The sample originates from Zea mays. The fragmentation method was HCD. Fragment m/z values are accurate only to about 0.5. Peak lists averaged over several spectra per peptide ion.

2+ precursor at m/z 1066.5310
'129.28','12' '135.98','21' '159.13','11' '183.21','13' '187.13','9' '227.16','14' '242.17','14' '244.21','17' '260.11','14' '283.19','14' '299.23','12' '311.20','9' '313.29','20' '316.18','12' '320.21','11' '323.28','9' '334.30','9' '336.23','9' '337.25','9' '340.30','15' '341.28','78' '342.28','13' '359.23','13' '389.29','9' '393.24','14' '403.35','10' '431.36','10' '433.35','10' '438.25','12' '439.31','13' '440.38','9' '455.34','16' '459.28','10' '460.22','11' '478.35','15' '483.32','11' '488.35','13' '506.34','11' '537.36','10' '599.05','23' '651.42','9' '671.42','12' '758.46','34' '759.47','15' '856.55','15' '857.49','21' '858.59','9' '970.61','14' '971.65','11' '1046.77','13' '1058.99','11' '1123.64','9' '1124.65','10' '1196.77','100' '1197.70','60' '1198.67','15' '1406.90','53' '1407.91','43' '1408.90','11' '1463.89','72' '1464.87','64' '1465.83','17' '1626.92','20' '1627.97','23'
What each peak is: 244.21 (y2), 341.28 (y3), 455.34 (y4), 671.42 (y6), 758.46 (y7), 857.49 (y8), 970.61 (y9), 1196.77 (y11), 599.05 (y11^2), 1406.90 (y13), 1463.89 (y14), 1626.92 (y15), 260.11 (b3), 359.23 (b4), 506.34 (b5), 227.16 (y2-NH3), 323.28 (y3-H2O), 438.25 (y4-NH3), 242.17 (b3-H2O), 488.35 (b5-H2O), 651.42 (b6-H2O), 478.35 (a5), 759.47 (y7 isotope), 858.59 (y8 isotope), 971.65 (y9 isotope), 1197.70 (y11 isotope), 1407.91 (y13 isotope), 1464.87 (y14 isotope), 1627.97 (y15 isotope)
Peptide: GDSVFYGPLPELVSSENPPK (0.99)
Bonds covered: 13 of 19